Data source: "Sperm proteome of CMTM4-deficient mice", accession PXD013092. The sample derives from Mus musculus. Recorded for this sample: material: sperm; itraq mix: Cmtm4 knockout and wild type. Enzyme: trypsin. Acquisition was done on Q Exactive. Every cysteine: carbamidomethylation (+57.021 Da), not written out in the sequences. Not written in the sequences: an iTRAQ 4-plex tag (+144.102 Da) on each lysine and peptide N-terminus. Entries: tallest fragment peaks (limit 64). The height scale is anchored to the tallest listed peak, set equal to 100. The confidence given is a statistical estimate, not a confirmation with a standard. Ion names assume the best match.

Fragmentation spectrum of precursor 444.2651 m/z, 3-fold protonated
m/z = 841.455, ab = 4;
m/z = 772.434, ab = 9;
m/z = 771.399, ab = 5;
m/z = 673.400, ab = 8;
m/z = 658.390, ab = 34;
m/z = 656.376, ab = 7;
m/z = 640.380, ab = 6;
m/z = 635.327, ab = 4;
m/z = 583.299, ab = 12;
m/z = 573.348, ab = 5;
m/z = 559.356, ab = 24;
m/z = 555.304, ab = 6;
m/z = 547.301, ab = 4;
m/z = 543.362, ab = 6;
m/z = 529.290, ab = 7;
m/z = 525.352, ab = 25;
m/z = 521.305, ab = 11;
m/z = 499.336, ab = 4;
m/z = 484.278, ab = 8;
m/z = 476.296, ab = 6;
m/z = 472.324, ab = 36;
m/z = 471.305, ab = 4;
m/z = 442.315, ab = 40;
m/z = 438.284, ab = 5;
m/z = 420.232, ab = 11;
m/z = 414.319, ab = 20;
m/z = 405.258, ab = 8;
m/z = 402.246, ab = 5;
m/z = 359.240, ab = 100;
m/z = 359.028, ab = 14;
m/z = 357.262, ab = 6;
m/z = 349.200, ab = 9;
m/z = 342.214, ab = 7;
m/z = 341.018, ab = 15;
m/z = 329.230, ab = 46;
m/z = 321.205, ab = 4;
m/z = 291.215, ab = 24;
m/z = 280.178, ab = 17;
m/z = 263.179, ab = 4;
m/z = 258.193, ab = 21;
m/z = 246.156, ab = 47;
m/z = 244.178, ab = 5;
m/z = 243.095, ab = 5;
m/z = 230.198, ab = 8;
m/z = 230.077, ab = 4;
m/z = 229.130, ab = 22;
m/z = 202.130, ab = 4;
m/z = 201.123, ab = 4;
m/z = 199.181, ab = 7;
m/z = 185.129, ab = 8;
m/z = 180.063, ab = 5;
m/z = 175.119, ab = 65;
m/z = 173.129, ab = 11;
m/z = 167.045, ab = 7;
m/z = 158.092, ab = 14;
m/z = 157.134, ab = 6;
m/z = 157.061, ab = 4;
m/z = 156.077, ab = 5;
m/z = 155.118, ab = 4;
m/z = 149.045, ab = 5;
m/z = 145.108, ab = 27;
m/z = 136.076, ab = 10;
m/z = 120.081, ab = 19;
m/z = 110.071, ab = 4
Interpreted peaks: 175.119: y1 +R; 246.156: y2 +A; 359.240: y3 +I; 472.324: y4 +L; 559.356: y5 +S; 280.178: y5²⁺; 673.400: y6 +N; 258.193: b1 +I; 329.230: b2 +A; 442.315: b3 +L; 543.362: b4 +T; 658.390: b5 +D; 772.434: b6 +N; 158.092: y1-NH3; 229.130: y2-NH3; 342.214: y3-NH3; 656.376: y6-NH3; 771.399: y7-NH3; 525.352: b4-H2O; 640.380: b5-H2O; 841.455: b7-H2O; 230.198: a1; 414.319: a3; 157.134: internal-AL-CO; 173.129: internal-SL-CO; 185.129: internal-AL; 201.123: internal-SL; 230.077: internal-DN; 145.108: intact tag
Putative peptide: IALTDNSLIAR (0.99)
Chemical formula: C55[13C]3H103N16[15N]O18
Intensity explained: 71%
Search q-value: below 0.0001
Order taken from the database: none